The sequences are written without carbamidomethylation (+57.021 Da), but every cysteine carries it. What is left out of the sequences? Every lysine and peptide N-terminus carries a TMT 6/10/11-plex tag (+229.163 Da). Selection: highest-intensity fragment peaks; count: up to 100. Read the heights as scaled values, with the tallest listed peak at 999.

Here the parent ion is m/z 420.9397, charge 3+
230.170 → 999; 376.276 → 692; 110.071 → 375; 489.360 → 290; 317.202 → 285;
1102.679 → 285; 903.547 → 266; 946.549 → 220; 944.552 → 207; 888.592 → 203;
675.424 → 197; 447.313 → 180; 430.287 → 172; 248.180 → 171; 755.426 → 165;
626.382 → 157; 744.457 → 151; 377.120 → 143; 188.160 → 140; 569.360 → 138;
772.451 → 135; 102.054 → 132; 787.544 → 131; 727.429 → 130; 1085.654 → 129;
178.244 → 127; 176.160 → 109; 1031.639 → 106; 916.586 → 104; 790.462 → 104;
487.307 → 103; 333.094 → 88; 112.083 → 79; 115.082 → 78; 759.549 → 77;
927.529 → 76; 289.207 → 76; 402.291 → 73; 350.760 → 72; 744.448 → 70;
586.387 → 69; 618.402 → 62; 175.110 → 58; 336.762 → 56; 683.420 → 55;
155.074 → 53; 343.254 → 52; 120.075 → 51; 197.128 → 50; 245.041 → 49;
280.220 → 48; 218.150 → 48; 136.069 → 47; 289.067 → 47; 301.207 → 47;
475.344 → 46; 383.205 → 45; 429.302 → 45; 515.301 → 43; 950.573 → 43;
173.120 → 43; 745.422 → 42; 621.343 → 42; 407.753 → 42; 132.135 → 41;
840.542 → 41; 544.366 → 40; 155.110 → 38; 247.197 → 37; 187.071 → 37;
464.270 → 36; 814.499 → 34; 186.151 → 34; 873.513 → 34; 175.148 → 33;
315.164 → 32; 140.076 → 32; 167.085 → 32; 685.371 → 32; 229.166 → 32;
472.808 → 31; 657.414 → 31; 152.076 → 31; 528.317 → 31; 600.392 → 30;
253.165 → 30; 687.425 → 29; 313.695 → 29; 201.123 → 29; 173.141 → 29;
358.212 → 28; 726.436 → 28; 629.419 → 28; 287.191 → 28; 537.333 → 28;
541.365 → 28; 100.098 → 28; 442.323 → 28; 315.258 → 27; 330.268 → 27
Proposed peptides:
1) SLRGELK (0.98)
Formula: C50[13C]8H103N13[15N]2O15 | Intensity explained: 41% | Cleavages seen: 6 of 6 | Neutral mass: 1259.797 Da | Stretches of unproven order: none
Matched peaks:
376.28	y1 +K
489.36	y2 +L
618.40	y3 +E
675.42	y4 +G
472.81	y6++ +LR
317.20	b1 +S
430.29	b2 +L
586.39	b3 +R
772.45	b5 +GE
600.39	y3-H2O
657.41	y4-H2O
814.50	y5-NH3
407.75	y5-NH3++
569.36	b3-NH3
626.38	b4-NH3
313.70	b4-NH3++
755.43	b5-NH3
289.21	a1
402.29	a2
744.46	a5
102.05	immonium E
230.17	intact tag

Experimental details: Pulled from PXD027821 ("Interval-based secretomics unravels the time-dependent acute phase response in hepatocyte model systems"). The sample analysed here came from Homo sapiens. Sample details: material: secretome (cell culture supernatant). Peptides were produced with trypsin as the protease. The instrument was Q Exactive.